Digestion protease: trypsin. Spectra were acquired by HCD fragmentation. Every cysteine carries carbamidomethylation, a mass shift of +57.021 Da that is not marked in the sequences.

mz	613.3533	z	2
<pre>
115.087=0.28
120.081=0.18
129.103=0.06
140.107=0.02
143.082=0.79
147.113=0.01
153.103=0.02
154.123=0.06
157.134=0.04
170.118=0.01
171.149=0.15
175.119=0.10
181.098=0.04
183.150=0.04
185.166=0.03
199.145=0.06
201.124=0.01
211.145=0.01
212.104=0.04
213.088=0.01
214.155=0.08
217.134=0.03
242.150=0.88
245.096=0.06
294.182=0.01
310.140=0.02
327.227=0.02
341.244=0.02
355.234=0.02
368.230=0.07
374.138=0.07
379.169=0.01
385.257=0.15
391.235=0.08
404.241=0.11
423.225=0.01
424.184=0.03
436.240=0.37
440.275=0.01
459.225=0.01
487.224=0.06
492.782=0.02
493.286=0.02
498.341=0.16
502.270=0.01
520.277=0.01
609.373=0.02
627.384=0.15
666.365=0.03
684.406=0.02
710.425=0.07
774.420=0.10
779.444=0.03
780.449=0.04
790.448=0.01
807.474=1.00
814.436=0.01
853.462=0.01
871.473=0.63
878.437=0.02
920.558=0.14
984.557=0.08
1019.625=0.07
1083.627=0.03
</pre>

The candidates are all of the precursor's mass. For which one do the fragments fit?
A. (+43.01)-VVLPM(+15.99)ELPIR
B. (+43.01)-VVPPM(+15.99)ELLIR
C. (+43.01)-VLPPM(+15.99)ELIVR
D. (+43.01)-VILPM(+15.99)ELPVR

Best fit: A
Ion matches (b and y): 13 for A, 7 for B, 3 for C and 3 for D.

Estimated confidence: 90%
Explained peaks: y1 at 175.119; y3 at 385.257; y4 at 498.341; y5 at 627.384; y6 at 774.420; y7 at 871.473; y7^2+ at 436.240; y8 at 984.557; y8^2+ at 492.782; y9 at 1083.627; b1 at 143.082; b2 at 242.150; b3 at 355.234; y3-NH3 at 368.230; y5-H2O at 609.373; y6-CH4SO at 710.425; y7-CH4SO at 807.474; y7-H2O at 853.462; y7-CH4SO^2+ at 404.241; y8-CH4SO at 920.558; y9-CH4SO at 1019.625; a1 at 115.087; a2 at 214.155; int(LP-CO) at 183.150; int(LP) at 211.145; int(PM(+15.99)) at 245.096; int(PM(+15.99)E) at 374.138; int(LPM(+15.99)E) at 487.224